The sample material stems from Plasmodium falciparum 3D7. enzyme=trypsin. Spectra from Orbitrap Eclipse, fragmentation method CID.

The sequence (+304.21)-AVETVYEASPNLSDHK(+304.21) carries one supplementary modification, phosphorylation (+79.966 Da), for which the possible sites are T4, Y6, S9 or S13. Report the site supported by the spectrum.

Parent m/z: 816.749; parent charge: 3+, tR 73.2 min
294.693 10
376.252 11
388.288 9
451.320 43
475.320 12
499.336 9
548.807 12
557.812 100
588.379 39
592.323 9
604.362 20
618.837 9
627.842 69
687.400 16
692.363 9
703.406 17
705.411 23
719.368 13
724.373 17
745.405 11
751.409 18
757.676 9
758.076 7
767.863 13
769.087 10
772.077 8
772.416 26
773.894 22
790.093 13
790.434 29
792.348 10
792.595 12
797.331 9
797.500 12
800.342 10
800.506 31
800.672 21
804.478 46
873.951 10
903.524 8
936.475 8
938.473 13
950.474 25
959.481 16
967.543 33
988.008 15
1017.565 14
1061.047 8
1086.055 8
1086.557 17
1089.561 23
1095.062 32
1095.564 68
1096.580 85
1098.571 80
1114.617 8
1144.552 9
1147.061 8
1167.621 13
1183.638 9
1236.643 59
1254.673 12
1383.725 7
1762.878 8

Answer: S9 ((+304.21)-AVETVYEAS(+79.97)PNLSDHK(+304.21)). Localization to S9 is in line with b6 at 967.543, b7 at 1096.580 and b8 at 1167.621; localization to Y6 is not. The assignment to S9 agrees with y7^2 at 557.812, y4 at 790.434 and y6 at 1017.565, while the assignment to S13 does not. A modification at S9 accounts for b5 at 804.478, b6 at 967.543 and b7 at 1096.580, whereas one at T4 does not.

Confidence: high
Interpreted peaks: 451.320 = y1 | 588.379 = y2 | 294.693 = y2^2 | 703.406 = y3 | 790.434 = y4 | 903.524 = y5 | 1017.565 = y6 | 1114.617 = y7 | 557.812 = y7^2 | 376.252 = b1 | 475.320 = b2 | 604.362 = b3 | 705.411 = b4 | 804.478 = b5 | 967.543 = b6 | 1096.580 = b7 | 1167.621 = b8 | 548.807 = y7-H2O^2 | 1183.638 = y8-H3PO4 | 592.323 = y8-H3PO4^2 | 1254.673 = y9-H3PO4 | 627.842 = y9-H3PO4^2 | 1383.725 = y10-H3PO4 | 692.363 = y10-H3PO4^2 | 773.894 = y11-H3PO4^2 | 873.951 = y13-H3PO4^2 | 938.473 = y14-H3PO4^2 | 988.008 = y15-H3PO4^2 | 687.400 = b4-H2O | 1236.643 = b9-H3PO4 | 1762.878 = b14-H3PO4 | 950.474 = b15-H3PO4^2